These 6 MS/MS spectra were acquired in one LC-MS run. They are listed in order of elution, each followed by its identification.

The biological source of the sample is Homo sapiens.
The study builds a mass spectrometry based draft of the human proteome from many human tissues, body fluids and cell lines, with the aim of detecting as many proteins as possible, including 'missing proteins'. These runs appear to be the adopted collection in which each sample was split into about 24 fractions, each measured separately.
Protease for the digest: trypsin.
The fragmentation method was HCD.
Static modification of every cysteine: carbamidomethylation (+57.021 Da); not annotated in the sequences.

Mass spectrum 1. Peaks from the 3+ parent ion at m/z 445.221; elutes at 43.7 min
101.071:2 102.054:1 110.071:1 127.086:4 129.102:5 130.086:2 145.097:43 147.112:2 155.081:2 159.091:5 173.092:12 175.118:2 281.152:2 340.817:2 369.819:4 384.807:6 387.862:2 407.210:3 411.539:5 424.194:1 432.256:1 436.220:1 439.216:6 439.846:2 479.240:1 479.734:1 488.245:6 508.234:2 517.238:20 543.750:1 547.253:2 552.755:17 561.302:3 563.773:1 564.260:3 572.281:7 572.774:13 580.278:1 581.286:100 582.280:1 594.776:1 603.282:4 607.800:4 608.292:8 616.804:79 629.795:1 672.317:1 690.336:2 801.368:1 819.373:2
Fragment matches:
147.112 → y1
432.256 → y3
561.302 → y4
281.152 → y4 2+
690.336 → y5
819.373 → y6
488.245 → y7 2+
581.286 → y8 2+
387.862 → y8 3+
616.804 → y9 2+
411.539 → y9 3+
173.092 → b2
129.102 → y1-H2O
130.086 → y1-NH3
801.368 → y6-H2O
479.240 → y7-H2O 2+
479.734 → y7-NH3 2+
572.281 → y8-H2O 2+
572.774 → y8-NH3 2+
607.800 → y9-H2O 2+
608.292 → y9-NH3 2+
155.081 → b2-H2O
145.097 → a2
439.216 → prec-H2O 3+
102.054 → imm(E)
159.091 → imm(W)
Potential peptides:
1. TAWREEEREK, firm, 99%
Formula: C56H88N18O20 | Monoisotopic mass: 1332.6422 Da

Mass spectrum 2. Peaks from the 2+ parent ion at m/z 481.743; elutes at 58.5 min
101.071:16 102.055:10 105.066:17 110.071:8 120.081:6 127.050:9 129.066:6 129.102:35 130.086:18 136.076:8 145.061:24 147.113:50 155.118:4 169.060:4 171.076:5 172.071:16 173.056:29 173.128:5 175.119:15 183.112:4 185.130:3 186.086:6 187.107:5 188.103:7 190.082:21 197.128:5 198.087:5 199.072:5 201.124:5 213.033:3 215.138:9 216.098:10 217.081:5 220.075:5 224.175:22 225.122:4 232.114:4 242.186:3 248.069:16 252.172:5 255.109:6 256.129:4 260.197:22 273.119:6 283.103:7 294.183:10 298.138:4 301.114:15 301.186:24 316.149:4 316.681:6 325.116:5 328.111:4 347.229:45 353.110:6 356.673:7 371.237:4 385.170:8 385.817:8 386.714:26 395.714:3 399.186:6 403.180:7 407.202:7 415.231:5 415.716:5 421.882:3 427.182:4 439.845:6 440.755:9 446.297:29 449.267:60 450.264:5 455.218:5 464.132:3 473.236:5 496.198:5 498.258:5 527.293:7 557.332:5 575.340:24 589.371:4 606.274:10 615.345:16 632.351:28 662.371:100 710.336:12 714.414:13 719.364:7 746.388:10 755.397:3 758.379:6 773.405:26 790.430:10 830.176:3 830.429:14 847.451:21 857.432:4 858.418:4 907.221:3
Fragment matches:
147.113 → y1
260.197 → y2
347.229 → y3
446.297 → y4
575.340 → y5
662.371 → y6
790.430 → y7
395.714 → y7 2+
847.451 → y8
173.056 → b2
301.114 → b3
129.102 → y1-H2O
130.086 → y1-NH3
242.186 → y2-H2O
215.138 → y4-NH3 2+
557.332 → y5-H2O
773.405 → y7-NH3
386.714 → y7-H2O 2+
830.429 → y8-NH3
415.716 → y8-NH3 2+
283.103 → b3-H2O
145.061 → a2
273.119 → a3
173.128 → int. SL-CO
183.112 → int. SL-H2O
186.086 → int. GQ
187.107 → int. VS
188.103 → int. QS-CO
198.087 → int. QS-H2O
199.072 → int. SE-H2O
201.124 → int. SL
216.098 → int. QS
217.081 → int. SE
298.138 → int. SEV-H2O
316.149 → int. SEV
403.180 → int. SEVS
101.071 → imm(Q)
102.055 → imm(E)
Potential peptides:
1. N(deam)GQSEVSLK, firm, 99%
Formula: C39H67N11O17 | Monoisotopic mass: 961.4716 Da
Likely interfering peptide: SCVSLNPGK/2 at m/z 481.24, with b2 248.069, y3 301.186, y4 415.231, y6 615.345, y7 714.414

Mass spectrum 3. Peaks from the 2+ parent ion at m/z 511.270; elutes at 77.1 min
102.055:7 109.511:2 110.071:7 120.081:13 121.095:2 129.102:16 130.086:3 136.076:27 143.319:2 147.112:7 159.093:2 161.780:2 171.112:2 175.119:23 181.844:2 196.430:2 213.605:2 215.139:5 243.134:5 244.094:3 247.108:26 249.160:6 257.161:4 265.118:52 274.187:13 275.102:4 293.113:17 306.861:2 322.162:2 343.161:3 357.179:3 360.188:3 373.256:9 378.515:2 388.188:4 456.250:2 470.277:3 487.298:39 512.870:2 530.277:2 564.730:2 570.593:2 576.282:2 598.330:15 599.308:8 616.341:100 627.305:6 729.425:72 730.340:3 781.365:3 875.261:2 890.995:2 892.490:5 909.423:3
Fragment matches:
175.119 → y1
274.187 → y2
373.256 → y3
487.298 → y4
616.341 → y5
729.425 → y6
892.490 → y7
293.113 → b2
257.161 → y2-NH3
470.277 → y4-NH3
598.330 → y5-H2O
599.308 → y5-NH3
275.102 → b2-H2O
388.188 → b3-H2O
730.340 → b6-H2O
102.055 → a1
265.118 → a2
215.139 → int. IE-CO
243.134 → int. IE
244.094 → int. EN
343.161 → int. ENV
357.179 → int. IEN
136.076 → imm(Y)
Potential peptides:
1. EYIENVVR, firm, 99%
Formula: C45H72N12O15 | Monoisotopic mass: 1020.5240 Da

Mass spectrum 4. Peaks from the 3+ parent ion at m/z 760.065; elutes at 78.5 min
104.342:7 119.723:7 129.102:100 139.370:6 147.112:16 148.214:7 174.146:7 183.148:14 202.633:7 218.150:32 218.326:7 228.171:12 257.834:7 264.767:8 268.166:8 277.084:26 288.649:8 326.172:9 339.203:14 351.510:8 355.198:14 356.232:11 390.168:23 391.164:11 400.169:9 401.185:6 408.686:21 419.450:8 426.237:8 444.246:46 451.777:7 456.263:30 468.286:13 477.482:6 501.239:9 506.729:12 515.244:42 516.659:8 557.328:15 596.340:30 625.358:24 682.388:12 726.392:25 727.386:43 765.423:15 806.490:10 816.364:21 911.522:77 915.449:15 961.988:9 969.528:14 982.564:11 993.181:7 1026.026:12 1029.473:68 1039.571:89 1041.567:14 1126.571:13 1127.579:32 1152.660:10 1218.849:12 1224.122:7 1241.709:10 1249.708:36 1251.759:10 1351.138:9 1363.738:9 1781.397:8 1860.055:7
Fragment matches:
147.112 → y1
218.150 → y2
444.246 → y4
557.328 → y5
911.522 → y8
456.263 → y8 2+
982.564 → y9
1039.571 → y10
1152.660 → y11
1249.708 → y12
625.358 → y12 2+
1363.738 → y13
682.388 → y13 2+
961.988 → y18 2+
1026.026 → y19 2+
228.171 → b2
356.232 → b3
816.364 → b7
408.686 → b7 2+
915.449 → b8
1029.473 → b9
515.244 → b9 2+
129.102 → y1-H2O
426.237 → y4-H2O
339.203 → b3-NH3
400.169 → b7-NH3 2+
506.729 → b9-NH3 2+
268.166 → int. PLG
355.198 → int. PEK
Potential peptides:
1. VKQDANCVNPLGAPEKLPEAK, firm, 99%
Formula: C98H164N28O32S | Monoisotopic mass: 2277.1787 Da

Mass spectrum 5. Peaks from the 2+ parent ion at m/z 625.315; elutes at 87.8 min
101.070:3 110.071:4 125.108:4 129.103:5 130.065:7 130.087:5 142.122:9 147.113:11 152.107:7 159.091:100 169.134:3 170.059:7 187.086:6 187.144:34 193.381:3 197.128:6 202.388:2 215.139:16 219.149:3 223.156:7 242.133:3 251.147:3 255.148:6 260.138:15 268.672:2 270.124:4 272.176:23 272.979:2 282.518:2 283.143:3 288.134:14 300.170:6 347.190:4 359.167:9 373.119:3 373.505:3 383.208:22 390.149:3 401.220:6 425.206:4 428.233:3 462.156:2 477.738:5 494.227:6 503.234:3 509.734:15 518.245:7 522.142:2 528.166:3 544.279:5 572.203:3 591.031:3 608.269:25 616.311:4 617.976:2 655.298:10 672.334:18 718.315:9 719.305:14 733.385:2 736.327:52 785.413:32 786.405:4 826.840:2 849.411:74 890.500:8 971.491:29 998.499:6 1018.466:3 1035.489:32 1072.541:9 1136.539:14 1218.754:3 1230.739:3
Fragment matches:
147.113 → y1
347.190 → y3
494.227 → y4
608.269 → y5
736.327 → y6
849.411 → y7
425.206 → y7 2+
1035.489 → y8
518.245 → y8 2+
1136.539 → y9
215.139 → b2
401.220 → b3
129.103 → y1-H2O
130.087 → y1-NH3
672.334 → y6-CH4SO
718.315 → y6-H2O
719.305 → y6-NH3
785.413 → y7-CH4SO
971.491 → y8-CH4SO
1018.466 → y8-NH3
509.734 → y8-NH3 2+
1072.541 → y9-CH4SO
197.128 → b2-H2O
383.208 → b3-H2O
187.144 → a2
616.311 → prec-H2O 2+
260.138 → int. TW-CO
270.124 → int. TW-H2O
272.176 → int. WL-CO
288.134 → int. TW
300.170 → int. WL
101.070 → imm(Q)
159.091 → imm(W)
Potential peptides:
1. LTWLQNM(ox)AEK, firm, 99%
Formula: C55H88N14O17S | Monoisotopic mass: 1248.6173 Da

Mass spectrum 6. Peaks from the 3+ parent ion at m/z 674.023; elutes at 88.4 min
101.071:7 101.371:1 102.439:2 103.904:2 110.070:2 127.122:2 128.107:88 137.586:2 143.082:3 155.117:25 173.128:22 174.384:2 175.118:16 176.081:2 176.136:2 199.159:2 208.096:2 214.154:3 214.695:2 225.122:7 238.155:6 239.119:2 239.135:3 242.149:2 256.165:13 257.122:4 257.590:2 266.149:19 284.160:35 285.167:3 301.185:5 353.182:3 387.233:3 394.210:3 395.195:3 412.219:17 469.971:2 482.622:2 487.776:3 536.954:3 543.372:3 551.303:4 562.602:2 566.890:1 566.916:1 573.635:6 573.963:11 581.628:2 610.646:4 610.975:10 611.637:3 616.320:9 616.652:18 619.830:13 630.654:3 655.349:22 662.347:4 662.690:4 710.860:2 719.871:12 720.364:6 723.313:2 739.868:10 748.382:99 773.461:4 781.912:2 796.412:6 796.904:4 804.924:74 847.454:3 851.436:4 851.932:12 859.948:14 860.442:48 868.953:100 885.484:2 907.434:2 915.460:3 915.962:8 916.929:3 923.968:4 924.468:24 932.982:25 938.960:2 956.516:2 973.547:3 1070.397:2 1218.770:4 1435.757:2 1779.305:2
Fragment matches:
175.118 → y1
543.372 → y4
773.461 → y6
387.233 → y6 2+
973.547 → y8
551.303 → y9 2+
619.830 → y10 2+
655.349 → y11 2+
719.871 → y12 2+
748.382 → y13 2+
804.924 → y14 2+
536.954 → y14 3+
868.953 → y15 2+
932.982 → y16 2+
284.160 → b2
412.219 → b3
885.484 → y7-NH3
956.516 → y8-NH3
710.860 → y12-H2O 2+
739.868 → y13-NH3 2+
796.412 → y14-NH3 2+
859.948 → y15-H2O 2+
860.442 → y15-NH3 2+
923.968 → y16-H2O 2+
924.468 → y16-NH3 2+
266.149 → b2-H2O
394.210 → b3-H2O
395.195 → b3-NH3
128.107 → a1
256.165 → a2
214.154 → int. QL-CO
242.149 → int. QL
257.122 → int. QQ
101.071 → imm(Q)
110.070 → imm(H)
Potential peptides:
1. (ac)-LQQLGEAHQAETEVLRR, firm, 99%
Formula: C85H142N28O29 | Monoisotopic mass: 2019.0498 Da